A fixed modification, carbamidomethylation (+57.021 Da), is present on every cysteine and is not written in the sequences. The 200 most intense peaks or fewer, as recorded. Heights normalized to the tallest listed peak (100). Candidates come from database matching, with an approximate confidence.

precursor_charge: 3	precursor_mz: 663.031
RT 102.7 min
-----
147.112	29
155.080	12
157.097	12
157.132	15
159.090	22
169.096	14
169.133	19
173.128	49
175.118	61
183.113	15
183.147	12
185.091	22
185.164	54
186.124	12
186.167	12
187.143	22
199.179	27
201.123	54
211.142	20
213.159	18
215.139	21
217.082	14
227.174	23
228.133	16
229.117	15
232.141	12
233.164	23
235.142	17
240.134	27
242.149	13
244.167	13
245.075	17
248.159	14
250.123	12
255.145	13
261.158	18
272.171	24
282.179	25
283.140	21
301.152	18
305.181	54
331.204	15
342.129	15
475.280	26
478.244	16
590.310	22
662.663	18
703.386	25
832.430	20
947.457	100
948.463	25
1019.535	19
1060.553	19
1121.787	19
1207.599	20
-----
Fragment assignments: 147.11 -> y1+ +K; 248.16 -> y2+ +T; 305.18 -> y3+ +G; 475.28 -> y5+ +AV; 590.31 -> y6+ +D; 703.39 -> y7+ +L; 832.43 -> y8+ +E; 947.46 -> y9+ +D; 1060.55 -> y10+ +I; 1207.60 -> y11+ +F; 240.13 -> b2-H2O+; 185.09 -> b3-NH3++; 228.13 -> internal AVG; 282.18 -> internal PAI; 948.46 -> y9+ iso1
Interpretation: EKQPAIIFIDELDAVGTK, 0.99
Formula: C90H147N21O29; Calculated mass: 1986.0674 Da; Cleavages seen: 10 of 17; From protein: AAA+ ATPase domain-containing protein (PANT1444_LOCUS8050, A0A7S0HI73); Protein positions: 63-80; Taxon: Phaeocystis antarctica

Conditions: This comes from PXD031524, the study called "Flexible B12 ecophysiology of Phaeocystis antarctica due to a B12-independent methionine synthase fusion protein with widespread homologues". Sample source (organism): Phaeocystis antarctica. Proteins were cut into peptides with trypsin. The instrument was Q Exactive.